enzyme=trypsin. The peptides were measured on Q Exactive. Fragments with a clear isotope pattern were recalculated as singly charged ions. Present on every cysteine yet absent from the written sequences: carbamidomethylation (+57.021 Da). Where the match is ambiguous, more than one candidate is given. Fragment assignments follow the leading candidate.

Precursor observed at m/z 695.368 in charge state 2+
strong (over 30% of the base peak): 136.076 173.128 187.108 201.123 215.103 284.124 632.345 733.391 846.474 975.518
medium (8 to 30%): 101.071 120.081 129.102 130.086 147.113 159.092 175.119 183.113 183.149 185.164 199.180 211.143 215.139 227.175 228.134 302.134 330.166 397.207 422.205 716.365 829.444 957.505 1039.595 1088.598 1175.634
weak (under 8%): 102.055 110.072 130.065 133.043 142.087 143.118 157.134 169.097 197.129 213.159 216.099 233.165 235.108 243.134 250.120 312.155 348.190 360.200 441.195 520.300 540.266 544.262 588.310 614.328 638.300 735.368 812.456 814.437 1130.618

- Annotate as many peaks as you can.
  E immonium (102.055), y1-H2O (129.102), y1-NH3 (130.086), y1 (147.113), internal SI-CO (173.128), internal SI-H2O (183.113), internal PL-CO (183.149), a2 (187.108), internal LT-H2O (197.129), internal SI (201.123), internal PL (211.143), b2 (215.103), internal LT (215.139), internal IE (243.134), b3-H2O (284.124), b3 (302.134), internal SIE-H2O (312.155), internal SIE (330.166), b4-H2O (397.207), y4 (422.205), b5 (544.262), y6-H2O (614.328), y6 (632.345), y7-NH3 (716.365), y7 (733.391), y8-NH3 (829.444), y8 (846.474), y9-H2O (957.505), y9 (975.518), y10 (1088.598), y11 (1175.634)

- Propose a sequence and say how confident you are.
  - DVSIELTPLGSMK (prob. 0.99)

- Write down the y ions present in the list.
  y1, y4, y6, y7, y8, y9, y10 and y11.

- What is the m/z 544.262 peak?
  You are looking at b5 at m/z 544.262, which corresponds to the first 5 residues (DVSIE), charge 1+.

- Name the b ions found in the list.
  b2, b3 and b5.